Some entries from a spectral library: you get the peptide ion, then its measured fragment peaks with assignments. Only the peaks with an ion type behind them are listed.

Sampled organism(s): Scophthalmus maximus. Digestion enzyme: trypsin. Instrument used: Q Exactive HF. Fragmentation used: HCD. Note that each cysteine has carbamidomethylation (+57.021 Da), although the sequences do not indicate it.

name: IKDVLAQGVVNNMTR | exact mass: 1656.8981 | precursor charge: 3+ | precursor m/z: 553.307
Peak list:
175.12 <26%> [y1+], 242.19 <7%> [b2+], 276.17 <5%> [y2+], 284.20 <5%> [internal VLA], 328.19 <11%> [internal DVL], 359.17 <5%> [y6-NH3++], 407.21 <6%> [y3+], 456.28 <6%> [b4+],
500.75 <8%> [y9-H2O++], 501.25 <6%> [y9-NH3++], 521.25 <21%> [y4+], 569.36 <10%> [b5+], 618.27 <11%> [y5-NH3+], 635.29 <81%> [y5+], 640.40 <11%> [b6+], 717.33 <15%> [y6-NH3+],
734.36 <100%> [y6+], 768.46 <6%> [b7+], 816.40 <5%> [y7-NH3+], 825.49 <27%> [b8+], 833.43 <14%> [y7+], 873.43 <7%> [y8-NH3+], 890.45 <34%> [y8+], 907.53 <6%> [b9-NH3+],
924.55 <15%> [b9+]
Estimated probability: 99%

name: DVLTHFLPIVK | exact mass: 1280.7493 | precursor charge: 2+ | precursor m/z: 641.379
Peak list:
110.07 <36%> [imm. H], 120.08 <52%> [imm. F], 129.10 <53%> [y1-H2O+], 130.09 <44%> [y1-NH3+], 147.11 <100%> [y1+], 183.15 <12%> [internal LP-CO], 187.11 <67%> [a2+], 187.14 <10%> [internal LT-CO],
197.13 <13%> [internal LT-H2O], 211.14 <10%> [internal LP], 215.10 <61%> [b2+], 215.14 <21%> [internal LT], 228.17 <7%> [y2-H2O+], 233.17 <13%> [internal FL-CO], 239.11 <11%> [internal TH], 246.18 <54%> [y2+],
261.16 <7%> [internal FL], 328.19 <26%> [b3+], 398.22 <8%> [internal HFL], 411.22 <7%> [b4-H2O+], 427.27 <50%> [y7++], 429.23 <14%> [b4+], 456.32 <76%> [y4+], 462.25 <22%> [b8++],
477.79 <55%> [y8++], 499.27 <13%> [internal LTHF], 525.33 <8%> [y9-H2O++], 534.33 <40%> [y9++], 538.30 <10%> [a5+], 548.28 <16%> [b5-H2O+], 566.29 <16%> [b5+], 569.40 <25%> [y5+],
583.87 <14%> [y10++], 632.87 <14%> [precursor-NH3++], 685.37 <8%> [a6+], 713.36 <54%> [b6+], 716.47 <54%> [y6+], 826.45 <97%> [b7+], 853.53 <50%> [y7+], 923.50 <9%> [b8+],
954.58 <59%> [y8+], 1036.58 <63%> [b9+], 1067.66 <24%> [y9+], 1135.66 <22%> [b10+]
Estimated probability: 99%

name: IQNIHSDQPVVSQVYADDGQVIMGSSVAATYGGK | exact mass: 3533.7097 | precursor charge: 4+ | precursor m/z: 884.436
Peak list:
129.10 <11%> [y1-H2O+], 136.08 <19%> [imm. Y], 147.11 <11%> [y1+], 169.13 <13%> [internal PV-CO], 197.13 <10%> [internal PV], 204.13 <8%> [y2+], 216.10 <16%> [internal SQ], 226.12 <8%> [internal QP],
242.15 <10%> [b2+], 261.16 <17%> [y3+], 296.20 <6%> [internal PVV], 315.17 <14%> [internal VSQ], 424.22 <17%> [y4+], 468.73 <11%> [b8++], 517.26 <16%> [b9++], 525.27 <19%> [y5+],
564.78 <7%> [y12++], 566.79 <39%> [b10++], 596.31 <26%> [y6+], 616.32 <33%> [b11++], 650.84 <8%> [b12-H2O++], 659.85 <12%> [b12++], 667.34 <51%> [y7+], 714.87 <14%> [b13-H2O++],
723.87 <22%> [b13++], 766.41 <26%> [y8+], 773.41 <34%> [b14++], 808.39 <6%> [b7+], 853.44 <26%> [y9+], 854.93 <8%> [b15++], 855.44 <12%> [b15++ isotope], 936.45 <51%> [b8+],
940.47 <22%> [y10+], 995.46 <7%> [y20++], 997.49 <100%> [y11+], 1005.49 <9%> [b18++], 1015.49 <10%> [b9-H2O+], 1016.48 <8%> [b9-NH3+], 1033.51 <8%> [b9+], 1089.01 <7%> [b20-H2O++],
1089.52 <11%> [b20-NH3++], 1098.03 <21%> [b20++], 1110.53 <13%> [y12-H2O+], 1128.54 <71%> [y12+], 1132.57 <33%> [b10+], 1147.56 <26%> [b21++], 1223.61 <7%> [y13-H2O+], 1231.64 <31%> [b11+],
1241.62 <41%> [y13+], 1340.68 <8%> [y14+], 1545.81 <11%> [b14+]
Estimated probability: 99%

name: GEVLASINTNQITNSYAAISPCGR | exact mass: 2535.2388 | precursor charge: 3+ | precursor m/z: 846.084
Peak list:
136.08 <100%> [imm. Y], 175.12 <27%> [y1+], 187.07 <23%> [b2+], 286.14 <38%> [b3+], 399.22 <18%> [b4+], 442.26 <13%> [a5+], 470.25 <12%> [b5+], 489.22 <60%> [y4+],
576.26 <95%> [y5+], 652.36 <26%> [b7-H2O+], 689.34 <74%> [y6+], 760.38 <65%> [y7+], 831.42 <78%> [y8+], 840.41 <36%> [precursor-NH3+++], 994.46 <28%> [y9+], 1127.56 <18%> [b11+],
1195.57 <18%> [y11+], 1196.56 <23%> [y11+ isotope], 1296.61 <31%> [y12+]
Estimated probability: 98%

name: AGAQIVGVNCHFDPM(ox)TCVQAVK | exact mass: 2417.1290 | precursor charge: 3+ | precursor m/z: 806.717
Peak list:
110.07 <12%> [imm. H], 120.08 <19%> [imm. F], 129.07 <19%> [b2+], 129.10 <27%> [y1-H2O+], 130.09 <7%> [y1-NH3+], 147.11 <21%> [y1+], 200.10 <66%> [b3+], 246.18 <10%> [y2+],
257.13 <16%> [internal GAQ], 299.17 <7%> [internal VQA], 300.17 <7%> [a4+], 313.19 <10%> [internal AQI], 317.22 <10%> [y3+], 328.16 <73%> [b4+], 370.21 <10%> [internal GAQI], 413.25 <33%> [a5+],
424.22 <14%> [b5-NH3+], 441.25 <40%> [b5+], 445.28 <7%> [y4+], 525.27 <12%> [y9++], 540.32 <14%> [b6+], 724.85 <6%> [y12++], 725.35 <7%> [y12++ isotope], 804.86 <10%> [y13++],
861.87 <22%> [y14++], 907.92 <32%> [y16-CH4SO++], 911.42 <9%> [y15++], 911.92 <13%> [y15++ isotope], 929.39 <28%> [b17-NH3++], 939.92 <97%> [y16++], 957.45 <40%> [y17-CH4SO++], 980.46 <9%> [y17-H2O++],
989.45 <100%> [y17++], 1045.99 <32%> [y18++], 1046.50 <58%> [y18++ isotope], 1049.51 <49%> [y9+], 1100.55 <9%> [y10-CH4SO+], 1101.53 <8%> [y19-NH3++], 1165.55 <11%> [y21-NH3++]
Estimated probability: 99%

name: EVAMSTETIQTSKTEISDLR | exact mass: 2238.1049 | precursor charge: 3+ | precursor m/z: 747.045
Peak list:
175.12 <11%> [y1+], 201.12 <72%> [a2+], 211.11 <9%> [b2-H2O+], 229.12 <30%> [b2+], 282.15 <26%> [b3-H2O+], 288.20 <36%> [y2+], 300.15 <27%> [b3+], 413.19 <7%> [b4-H2O+],
490.26 <11%> [y4+], 639.34 <11%> [y11++], 695.87 <9%> [y12++], 732.39 <7%> [y6+], 737.89 <19%> [y13-NH3++], 810.93 <16%> [y14++], 833.43 <13%> [y7+], 861.45 <43%> [y15++],
904.97 <100%> [y16++], 970.49 <39%> [y17++], 996.99 <9%> [y18-H2O++], 1006.01 <74%> [y18++], 1048.58 <11%> [y9+], 1149.61 <16%> [y10+], 1277.68 <21%> [y11+]
Estimated probability: 99%